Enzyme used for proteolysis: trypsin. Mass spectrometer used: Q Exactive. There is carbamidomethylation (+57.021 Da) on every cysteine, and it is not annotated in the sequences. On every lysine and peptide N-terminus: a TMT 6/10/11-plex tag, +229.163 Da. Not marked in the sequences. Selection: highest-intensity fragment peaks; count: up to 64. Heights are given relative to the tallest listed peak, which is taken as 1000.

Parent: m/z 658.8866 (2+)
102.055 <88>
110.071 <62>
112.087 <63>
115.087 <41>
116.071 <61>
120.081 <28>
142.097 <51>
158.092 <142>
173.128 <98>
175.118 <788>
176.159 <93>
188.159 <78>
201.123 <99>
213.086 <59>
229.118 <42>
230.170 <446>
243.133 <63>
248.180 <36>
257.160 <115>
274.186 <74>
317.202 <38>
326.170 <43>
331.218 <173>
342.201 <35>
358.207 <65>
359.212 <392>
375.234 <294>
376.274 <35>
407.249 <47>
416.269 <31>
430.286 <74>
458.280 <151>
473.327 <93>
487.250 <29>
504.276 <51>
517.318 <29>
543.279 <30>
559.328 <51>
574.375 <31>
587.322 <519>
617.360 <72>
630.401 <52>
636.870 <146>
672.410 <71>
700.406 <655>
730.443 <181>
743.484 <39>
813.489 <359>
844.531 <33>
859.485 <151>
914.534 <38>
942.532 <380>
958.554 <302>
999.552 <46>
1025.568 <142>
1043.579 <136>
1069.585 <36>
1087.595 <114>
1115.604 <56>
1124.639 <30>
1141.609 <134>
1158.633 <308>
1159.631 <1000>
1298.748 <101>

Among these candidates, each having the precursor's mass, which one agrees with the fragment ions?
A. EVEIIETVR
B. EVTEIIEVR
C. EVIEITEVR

Answer: A
Number of matched b and y ions: 15 for A, 9 for B and 12 for C.

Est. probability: 99%
Explained peaks: imm. E (102.055); imm. R-NH3 (112.087); y1-NH3 (158.092); int TV-CO (173.128); y1 (175.118); int TV (201.123); int VE (229.118); tag ion (230.170); int EI (243.133); y2-NH3 (257.160); y2 (274.186); a1 (331.218); int VEI (342.201); y3-NH3 (358.207); b1 (359.212); y3 (375.234); a2 (430.286); b2 (458.280); y4-NH3 (487.250); y4 (504.276); a3 (559.328); b3 (587.322); y5 (617.360); a4 (672.410); b4 (700.406); y6 (730.443); b5 (813.489); y7 (859.485); a6 (914.534); b6 (942.532); y8 (958.554); b7-H2O (1025.568); b7 (1043.579); b8-H2O (1124.639)